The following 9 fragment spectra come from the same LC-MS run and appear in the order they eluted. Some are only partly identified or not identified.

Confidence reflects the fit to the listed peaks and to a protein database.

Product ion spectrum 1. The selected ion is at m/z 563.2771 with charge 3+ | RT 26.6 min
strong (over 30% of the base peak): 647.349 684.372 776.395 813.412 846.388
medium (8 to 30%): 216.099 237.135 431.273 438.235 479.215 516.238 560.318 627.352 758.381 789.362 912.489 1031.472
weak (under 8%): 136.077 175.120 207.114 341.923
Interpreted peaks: 175.120 y1 | 789.362 y6 | 846.388 y7 | 1031.472 y9 | 516.238 y9++ | 479.215 y8-NH3++
Best hit: IQSQTVGQGSDAH(+57.02)FR (35%); IQSQTVGQGSD(+57.02)AHFR (5%)
The peaks do not settle the modification site.

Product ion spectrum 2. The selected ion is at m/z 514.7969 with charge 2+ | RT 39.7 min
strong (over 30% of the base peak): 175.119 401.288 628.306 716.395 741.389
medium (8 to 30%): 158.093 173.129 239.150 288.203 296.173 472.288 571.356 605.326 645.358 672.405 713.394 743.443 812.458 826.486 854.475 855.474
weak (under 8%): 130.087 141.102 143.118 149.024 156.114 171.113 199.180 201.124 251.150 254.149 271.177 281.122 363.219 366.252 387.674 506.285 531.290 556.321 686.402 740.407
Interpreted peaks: 175.119 y1 | 288.203 y2 | 401.288 y3 | 645.358 y5 | 716.395 y6 | 628.306 b5 | 741.389 b6 | 854.475 b7 | 158.093 y1-NH3 | 271.177 y2-NH3 | 855.474 y7-NH3 | 296.173 b2-NH3 | 713.394 a6 | 506.285 precursor-NH3++
Best hit: (+57.02)-VRAEDLLR (70%)

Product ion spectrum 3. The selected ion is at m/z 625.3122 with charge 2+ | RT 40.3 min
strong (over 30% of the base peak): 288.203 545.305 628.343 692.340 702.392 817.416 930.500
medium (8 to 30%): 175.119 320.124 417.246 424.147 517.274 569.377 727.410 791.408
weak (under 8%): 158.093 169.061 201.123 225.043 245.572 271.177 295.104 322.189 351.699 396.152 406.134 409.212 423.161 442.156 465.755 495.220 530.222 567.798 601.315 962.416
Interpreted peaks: 175.119 y1 | 288.203 y2 | 517.274 y4 | 702.392 y5 | 351.699 y5++ | 817.416 y6 | 409.212 y6++ | 930.500 y7 | 465.755 y7++ | 567.798 y9++ | 320.124 b3 | 962.416 b8 | 158.093 y1-NH3 | 271.177 y2-NH3 | 530.222 b5-H2O
Best hit: DGFIDK(+57.02)NDLR (75%)

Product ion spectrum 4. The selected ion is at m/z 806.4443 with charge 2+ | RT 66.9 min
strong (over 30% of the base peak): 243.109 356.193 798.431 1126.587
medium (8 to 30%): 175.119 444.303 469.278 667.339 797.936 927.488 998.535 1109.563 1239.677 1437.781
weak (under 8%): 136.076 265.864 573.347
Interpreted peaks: 175.119 y1 | 243.109 b2 | 356.193 b3 | 469.278 b4 | 1437.781 b13 | 1126.587 y10-NH3 | 1239.677 y11-NH3 | 797.936 precursor-NH3++
Best hit: (+57.02)-GQILTKVDPNNTVR (40%)

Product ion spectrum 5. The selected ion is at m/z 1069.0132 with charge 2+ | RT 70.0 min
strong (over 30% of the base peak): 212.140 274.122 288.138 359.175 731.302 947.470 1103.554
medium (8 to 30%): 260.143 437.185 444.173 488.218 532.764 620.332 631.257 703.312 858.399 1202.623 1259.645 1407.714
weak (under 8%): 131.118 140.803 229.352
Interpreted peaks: 620.332 y6 | 947.470 y9 | 1103.554 y11 | 1202.623 y12 | 1259.645 y13 | 288.138 b2 | 359.175 b3 | 488.218 b4 | 731.302 b6 | 260.143 a2 | 703.312 a6 | 444.173 internal AENE | 631.257 internal PTETSD
Best hit: (+57.02)-VMAENEFGVGVPTETSDAVK (40%)

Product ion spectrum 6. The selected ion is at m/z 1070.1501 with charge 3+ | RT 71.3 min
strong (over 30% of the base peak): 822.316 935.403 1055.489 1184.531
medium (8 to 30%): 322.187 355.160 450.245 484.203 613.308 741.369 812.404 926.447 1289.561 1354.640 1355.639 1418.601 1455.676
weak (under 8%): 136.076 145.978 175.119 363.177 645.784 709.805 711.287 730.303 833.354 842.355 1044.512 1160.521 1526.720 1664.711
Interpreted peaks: 175.119 y1 | 322.187 y2 | 450.245 y3 | 613.308 y4 | 741.369 y5 | 812.404 y6 | 926.447 y7 | 1055.489 y8 | 1184.531 y9 | 1354.640 y11 | 1455.676 y12 | 1526.720 y13 | 711.287 b6 | 822.316 b7 | 935.403 b8 | 1160.521 b10 | 1289.561 b11 | 1418.601 b12 | 709.805 b12++ | 1664.711 b14-H2O | 355.160 internal PQE | 484.203 internal PQEE | 136.076 imm Y | 1355.639 y11 M+1
Best hit: C(+57.02)NTTPHQ(-17.03)IPQEEYTATGLEENAQYQFR (60%); C(+57.02)N(-17.03)TTPHQIPQEEYTATGLEENAQYQFR (10%)
The peaks do not settle the modification site.

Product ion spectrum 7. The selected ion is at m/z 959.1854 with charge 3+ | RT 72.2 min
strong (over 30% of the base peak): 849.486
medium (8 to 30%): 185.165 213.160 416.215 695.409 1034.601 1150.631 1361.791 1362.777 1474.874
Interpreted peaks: 695.409 y7 | 849.486 y9 | 1034.601 y10 | 1361.791 y13 | 1474.874 y14 | 416.215 b4 | 185.165 internal VI-CO | 213.160 internal VI
Best hit: LTNSAGEATETLNVIVLDK(+57.02)PGPPTGPVK (35%)

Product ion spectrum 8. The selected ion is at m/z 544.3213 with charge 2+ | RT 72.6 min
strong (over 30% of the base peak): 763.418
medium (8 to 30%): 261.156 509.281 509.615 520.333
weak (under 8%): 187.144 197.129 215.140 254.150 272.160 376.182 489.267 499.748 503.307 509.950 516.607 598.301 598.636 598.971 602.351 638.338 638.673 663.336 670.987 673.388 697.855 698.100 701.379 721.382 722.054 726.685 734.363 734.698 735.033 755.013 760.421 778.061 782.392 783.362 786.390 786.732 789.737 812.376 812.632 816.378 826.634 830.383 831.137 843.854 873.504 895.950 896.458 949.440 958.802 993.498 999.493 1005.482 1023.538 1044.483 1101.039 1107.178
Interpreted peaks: 261.156 y2 | 376.182 y3 | 489.267 y4 | 602.351 y5 | 673.388 y6 | 760.421 y7 | 873.504 y8 | 215.140 b2 | 197.129 b2-H2O | 187.144 a2
Best hit: LTLSALLDGK(+57.02) (30%); LTLSALLD(+57.02)GK (5%)
The peaks do not settle the modification site.

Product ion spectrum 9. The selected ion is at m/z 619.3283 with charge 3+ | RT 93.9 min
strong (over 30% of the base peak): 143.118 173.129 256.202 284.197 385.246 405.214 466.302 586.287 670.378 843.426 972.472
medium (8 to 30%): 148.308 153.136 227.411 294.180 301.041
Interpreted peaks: 294.180 y2 | 586.287 y4 | 843.426 y7 | 972.472 y8 | 284.197 b2 | 385.246 b3 | 670.378 b6 | 405.214 y3-H2O | 466.302 b4-H2O | 143.118 a1 | 256.202 a2
Best hit: (+57.02)-ILTVEGLTEGSLYEFK (40%)

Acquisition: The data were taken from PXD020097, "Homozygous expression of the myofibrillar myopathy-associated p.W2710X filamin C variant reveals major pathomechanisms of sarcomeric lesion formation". This sample is of Mus musculus origin. The study examines homozygous knock-in mice carrying the myofibrillar myopathy-associated filamin C p.W2711X truncation to uncover mechanisms of sarcomeric lesion formation. Type I and type II fibers were laser-microdissected from soleus muscle of homozygous and wild-type mice and compared by label-free spectral-counting proteomics. Recorded for this sample: material: soleus muscle fiber sarcoplasm, laser-microdissected; extract: tryptic digest. Peptides were generated by digestion with trypsin. The mass spectrometer was Q Exactive.